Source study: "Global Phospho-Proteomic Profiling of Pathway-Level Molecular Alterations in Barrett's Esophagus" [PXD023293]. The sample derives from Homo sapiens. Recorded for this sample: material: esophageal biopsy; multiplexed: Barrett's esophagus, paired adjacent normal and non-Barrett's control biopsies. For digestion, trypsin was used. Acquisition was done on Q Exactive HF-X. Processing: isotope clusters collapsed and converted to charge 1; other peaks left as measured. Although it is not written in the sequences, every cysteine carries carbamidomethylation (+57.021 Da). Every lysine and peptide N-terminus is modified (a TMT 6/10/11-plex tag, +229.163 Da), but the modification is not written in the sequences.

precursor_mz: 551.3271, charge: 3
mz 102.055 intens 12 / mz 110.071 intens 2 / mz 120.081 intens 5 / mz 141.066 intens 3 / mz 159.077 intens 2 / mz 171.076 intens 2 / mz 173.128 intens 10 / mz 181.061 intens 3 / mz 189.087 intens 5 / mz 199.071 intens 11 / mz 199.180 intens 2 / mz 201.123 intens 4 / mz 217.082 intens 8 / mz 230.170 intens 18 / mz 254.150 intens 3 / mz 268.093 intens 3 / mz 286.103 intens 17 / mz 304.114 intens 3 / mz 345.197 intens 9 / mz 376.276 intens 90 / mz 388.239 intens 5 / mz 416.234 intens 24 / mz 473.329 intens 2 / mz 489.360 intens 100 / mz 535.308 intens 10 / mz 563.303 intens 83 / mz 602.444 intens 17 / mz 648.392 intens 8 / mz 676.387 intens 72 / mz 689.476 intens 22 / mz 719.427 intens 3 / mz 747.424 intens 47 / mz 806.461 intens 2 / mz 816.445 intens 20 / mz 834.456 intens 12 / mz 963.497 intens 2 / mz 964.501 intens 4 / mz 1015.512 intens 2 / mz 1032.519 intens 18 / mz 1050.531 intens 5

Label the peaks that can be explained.
376.276 = y1 +K, 489.360 = y2 +I, 602.444 = y3 +L, 689.476 = y4 +S, 345.197 = b1 +D, 416.234 = b2 +A, 563.303 = b3 +F, 676.387 = b4 +L, 747.424 = b5 +A, 834.456 = b6 +S, 963.497 = b7 +E, 1050.531 = b8 +S, 816.445 = b6-H2O, 1032.519 = b8-H2O, 388.239 = a2, 535.308 = a3, 648.392 = a4, 719.427 = a5, 806.461 = a6, 141.066 = int(AS-H2O), 159.077 = int(AS), 173.128 = int(SL-CO), 189.087 = int(SE-CO), 199.071 = int(SE-H2O), 201.123 = int(SL), 217.082 = int(SE), 286.103 = int(SES-H2O), 304.114 = int(SES), 102.055 = imm(E), 120.081 = imm(F), 230.170 = tag ion

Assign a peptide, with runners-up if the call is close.
DAFLASESLIK
Certainty: confident, 99%

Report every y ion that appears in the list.
y1, y2, y3 and y4.

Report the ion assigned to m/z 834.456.
m/z 834.456 = b6; the first 6 residues (DAFLAS), charge 1+.

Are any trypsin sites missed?
No, none.